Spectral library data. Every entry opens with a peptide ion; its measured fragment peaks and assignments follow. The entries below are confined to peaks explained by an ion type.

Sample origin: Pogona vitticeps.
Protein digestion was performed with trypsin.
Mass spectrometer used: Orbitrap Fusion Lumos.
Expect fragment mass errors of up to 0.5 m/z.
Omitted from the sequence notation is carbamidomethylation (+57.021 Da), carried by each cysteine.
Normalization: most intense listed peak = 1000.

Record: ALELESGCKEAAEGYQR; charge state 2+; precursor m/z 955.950
```text
185.20	157 b2
314.20	275 b3
427.37	96 b4
523.31	225 y4
652.39	115 y5
678.53	265 y12²⁺
723.42	184 y6
742.85	158 y13²⁺
794.45	311 y7
799.64	404 y14²⁺
855.12	151 y15-H2O²⁺
864.12	391 y15²⁺
920.66	166 y16²⁺
923.52	405 y8
947.15	423 precursor-H2O²⁺
1051.51	276 y9
1117.51	184 b10
1188.64	120 b11
1211.56	239 y10
1259.59	84 b12
1268.61	570 y11
1337.68	107 y12-H2O
1355.62	1000 y12
1388.71	128 b13
1466.71	111 y13-H2O
1484.66	669 y13
1597.78	218 y14
1726.76	115 y15
```
Match probability: 0.99

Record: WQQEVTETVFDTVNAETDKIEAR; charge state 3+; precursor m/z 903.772
```text
159.18	302 Imm-W
315.28	294 b2
616.52	274 y5
731.61	219 y13²⁺ or y6
805.19	392 y14²⁺
832.53	325 y7
961.61	397 y8
969.75	252 y17²⁺
1020.29	722 y18²⁺
1032.63	466 y9
1069.77	519 y19²⁺
1083.70	185 b9-H2O
1129.62	251 y10-NH3
1146.64	934 y10
1198.43	581 y21²⁺
1245.65	461 y11
1346.73	534 y12
1444.80	173 y13-NH3
1461.74	613 y13
1608.77	1000 y14
1707.83	245 y15
1808.87	229 y16
```
Match probability: 0.99

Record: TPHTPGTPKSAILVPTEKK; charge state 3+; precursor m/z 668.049
```text
585.38	146 y5-NH3
602.39	1000 y5
651.78	210 b13²⁺
656.30	286 y12²⁺
674.47	168 b7-H2O
701.52	322 y6
783.70	665 y15²⁺
800.41	221 b16²⁺
814.57	391 y7
927.68	215 y8
1085.68	198 y10
```
Match probability: 0.99